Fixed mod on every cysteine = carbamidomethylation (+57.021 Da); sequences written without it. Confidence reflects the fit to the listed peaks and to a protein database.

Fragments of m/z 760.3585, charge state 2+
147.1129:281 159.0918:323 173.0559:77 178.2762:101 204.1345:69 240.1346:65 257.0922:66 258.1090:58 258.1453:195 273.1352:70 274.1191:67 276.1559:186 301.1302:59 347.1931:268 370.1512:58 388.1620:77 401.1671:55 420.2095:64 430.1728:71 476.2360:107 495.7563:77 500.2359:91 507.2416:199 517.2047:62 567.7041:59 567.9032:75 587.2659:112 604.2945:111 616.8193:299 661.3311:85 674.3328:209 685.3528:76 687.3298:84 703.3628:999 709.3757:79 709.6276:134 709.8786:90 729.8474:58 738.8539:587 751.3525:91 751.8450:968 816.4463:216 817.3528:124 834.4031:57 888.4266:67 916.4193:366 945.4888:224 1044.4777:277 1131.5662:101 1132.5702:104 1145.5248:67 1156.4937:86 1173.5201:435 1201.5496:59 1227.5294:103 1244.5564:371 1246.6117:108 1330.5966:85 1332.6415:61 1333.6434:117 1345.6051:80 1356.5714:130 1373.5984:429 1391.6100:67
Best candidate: [+43.0058]-EDIERMVQEAEK [very likely, 90%]
Formula: C61H102N18O25S; Monoisotopic mass: 1518.6984 Da; Mass error: +2.6 ppm; Share of listed intensity explained: 64%; Cleavages seen: 11 of 11; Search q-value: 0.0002
Fragment matches: 147.1129 y1, 276.1559 y2, 347.1931 y3, 476.2360 y4, 604.2945 y5, 703.3628 y6, 834.4031 y7, 495.7563 y8 2+, 616.8193 y10 2+, 674.3328 y11 2+, 173.0559 b1, 401.1671 b3, 817.3528 b6, 916.4193 b7, 1044.4777 b8, 1173.5201 b9, 587.2659 b9 2+, 1244.5564 b10, 1373.5984 b11, 258.1453 y2-H2O, 685.3528 y6-H2O, 1156.4937 b9-NH3, 1227.5294 b10-NH3, 1356.5714 b11-NH3, 888.4266 a7, 1145.5248 a9, 1345.6051 a11, 751.3525 parent-H2O 2+, 751.8450 parent-NH3 2+, 258.1090 internal QE

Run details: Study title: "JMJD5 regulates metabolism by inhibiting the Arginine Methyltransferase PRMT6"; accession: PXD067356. The study covers Homo sapiens and Mus musculus. Conditions of this sample: genotype: JMJD5 wild type. Digestion: trypsin. Instrument and fragmentation method: Orbitrap Fusion Lumos, HCD.